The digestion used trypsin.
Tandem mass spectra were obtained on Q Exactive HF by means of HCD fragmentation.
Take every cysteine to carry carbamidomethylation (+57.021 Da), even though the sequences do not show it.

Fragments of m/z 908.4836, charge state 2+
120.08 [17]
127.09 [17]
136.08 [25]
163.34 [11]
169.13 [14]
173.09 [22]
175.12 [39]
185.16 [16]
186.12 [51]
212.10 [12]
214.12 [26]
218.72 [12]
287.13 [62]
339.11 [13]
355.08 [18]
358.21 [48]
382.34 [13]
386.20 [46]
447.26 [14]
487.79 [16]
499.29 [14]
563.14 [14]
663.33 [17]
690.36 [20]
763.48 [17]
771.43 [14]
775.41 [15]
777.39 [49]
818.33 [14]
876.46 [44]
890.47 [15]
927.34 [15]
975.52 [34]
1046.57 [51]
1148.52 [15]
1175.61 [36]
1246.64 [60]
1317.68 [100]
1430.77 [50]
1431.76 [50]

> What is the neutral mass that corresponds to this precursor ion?
Neutral mass: 1814.953 Da; formula: (m/z − 1.00728) × 2.

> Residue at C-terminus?
It is arginine (R).

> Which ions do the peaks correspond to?
y1: 175.12
y6: 775.41
y7: 876.46
y8: 975.52
y9: 1046.57
y10: 1175.61
y11: 1246.64
y12: 1317.68
y13: 1430.77
b2: 173.09
b3: 287.13
b4: 386.20
b5: 499.29
a4: 358.21
internal-NV-CO: 186.12
internal-NV: 214.12
y13+i: 1431.76

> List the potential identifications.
{"TANVIAAEAVTCLVIDR": "almost certain"}

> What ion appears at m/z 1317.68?
Identity of m/z 1317.68: y12 - the last 12 residues (AAEAVTCLVIDR), charge 1+.

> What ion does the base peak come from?
Peak m/z 1317.68 -> y12: the last 12 residues (AAEAVTCLVIDR), charge 1+.

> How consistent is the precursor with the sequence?
m/z (calc) = 908.4853; error = -1.9 ppm.